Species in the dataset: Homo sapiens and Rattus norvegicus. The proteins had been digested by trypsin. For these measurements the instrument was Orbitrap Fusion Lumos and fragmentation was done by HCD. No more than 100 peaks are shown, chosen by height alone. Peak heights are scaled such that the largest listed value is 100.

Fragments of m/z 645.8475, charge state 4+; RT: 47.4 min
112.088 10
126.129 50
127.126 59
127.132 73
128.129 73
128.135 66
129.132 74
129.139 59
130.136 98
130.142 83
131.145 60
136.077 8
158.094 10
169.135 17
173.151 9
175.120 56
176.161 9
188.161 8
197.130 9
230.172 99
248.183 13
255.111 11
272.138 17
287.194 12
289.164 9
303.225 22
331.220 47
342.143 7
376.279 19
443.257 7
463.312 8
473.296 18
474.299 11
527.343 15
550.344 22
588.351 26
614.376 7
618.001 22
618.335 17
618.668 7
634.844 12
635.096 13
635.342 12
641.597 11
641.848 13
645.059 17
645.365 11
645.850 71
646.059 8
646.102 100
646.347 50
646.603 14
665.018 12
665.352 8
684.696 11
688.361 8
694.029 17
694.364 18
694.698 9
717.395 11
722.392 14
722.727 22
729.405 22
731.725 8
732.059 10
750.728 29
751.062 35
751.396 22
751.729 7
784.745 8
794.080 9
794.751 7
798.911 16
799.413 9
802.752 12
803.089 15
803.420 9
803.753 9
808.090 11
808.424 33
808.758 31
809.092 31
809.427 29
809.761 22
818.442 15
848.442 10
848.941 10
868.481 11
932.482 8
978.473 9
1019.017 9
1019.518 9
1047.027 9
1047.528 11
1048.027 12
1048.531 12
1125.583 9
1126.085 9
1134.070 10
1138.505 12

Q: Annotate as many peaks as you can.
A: 112.088 imm(R-NH3), 126.129 tag reporter, 127.126 tag reporter, 127.132 tag reporter, 128.129 tag reporter, 128.135 tag reporter, 129.132 tag reporter, 129.139 tag reporter, 130.136 tag reporter, 130.142 tag reporter, 131.145 tag reporter, 158.094 y1-NH3, 169.135 internal-PV-CO, 175.120 y1, 197.130 internal-PV, 230.172 cleaved tag, 272.138 y2-NH3, 289.164 y2, 303.225 a1, 331.220 b1, 443.257 b6^2, 527.343 b3, 588.351 y5, 614.376 b4, 618.001 y13^3, 618.335 y13^3+i, 618.668 y13^3+2i, 641.597 p-NH3^4, 641.848 p-NH3^4+i, 645.850 p^4, 646.102 p^4+i, 646.347 p^4+2i, 646.603 p^4+3i, 665.018 b13^3, 665.352 b13^3+i, 694.029 b14^3, 694.364 b14^3+i, 694.698 b14^3+2i, 717.395 y6, 729.405 b5, 731.725 b15^3, 732.059 b15^3+i, 750.728 y17^3, 751.062 y17^3+i, 751.396 y17^3+2i, 751.729 y17^3+3i, 798.911 y11^2, 799.413 y11^2+i, 818.442 y7, 848.442 y12^2, 848.941 y12^2+i, 868.481 b6-NH3, 978.473 y8, 1019.017 y15-NH3^2, 1019.518 y15-NH3^2+i, 1125.583 y17^2, 1126.085 y17^2+i, 1138.505 y9

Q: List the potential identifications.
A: (+229.16)-TPVSDRVTK(+229.16)C(+57.02)C(+57.02)TESLVNR, probability 99%

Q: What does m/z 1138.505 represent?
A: The ion y9 accounts for m/z 1138.505: the last 9 residues (CCTESLVNR), charge 1+.

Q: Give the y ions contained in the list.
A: y1, y2, y5, y6, y7, y8, y9, y11, y12, y13 and y17.